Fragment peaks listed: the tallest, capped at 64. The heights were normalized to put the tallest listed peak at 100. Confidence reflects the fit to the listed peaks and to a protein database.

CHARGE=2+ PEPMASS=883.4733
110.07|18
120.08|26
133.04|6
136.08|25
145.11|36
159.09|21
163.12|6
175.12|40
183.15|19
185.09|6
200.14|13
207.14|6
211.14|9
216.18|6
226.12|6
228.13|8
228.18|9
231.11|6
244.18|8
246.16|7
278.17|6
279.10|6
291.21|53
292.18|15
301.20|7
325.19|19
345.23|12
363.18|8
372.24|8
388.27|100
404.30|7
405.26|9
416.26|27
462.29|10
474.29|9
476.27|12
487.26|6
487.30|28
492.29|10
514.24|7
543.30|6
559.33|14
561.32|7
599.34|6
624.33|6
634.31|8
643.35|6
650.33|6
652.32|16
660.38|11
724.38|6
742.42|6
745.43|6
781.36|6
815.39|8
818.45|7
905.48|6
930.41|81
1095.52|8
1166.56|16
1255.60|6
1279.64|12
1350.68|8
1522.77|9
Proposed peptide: [+144.1021]-VTAAIASNIWAAYDR
Posterior probability: 0.99
Modifications: an iTRAQ 4-plex tag on the N-terminus
Error: +2.3 ppm
Cleavages seen: 8 of 14
Organism: Mus musculus
Identified fragments: Y immonium = 136.08 | tag ion = 145.11 | W immonium = 159.09 | y1 = 175.12 | a1 = 216.18 | b1 = 244.18 | b2 = 345.23 | a3 = 388.27 | b3 = 416.26 | b4 = 487.30 | y6 = 781.36 | y9 = 1095.52 | y10 = 1166.56 | y11 = 1279.64 | y12 = 1350.68 | y14 = 1522.77

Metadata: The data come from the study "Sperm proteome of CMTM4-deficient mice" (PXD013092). Species sampled: Mus musculus. Conditions of this sample: material: sperm; itraq mix: Cmtm4 knockout and wild type. Cleavage enzyme: trypsin. The data come from Q Exactive.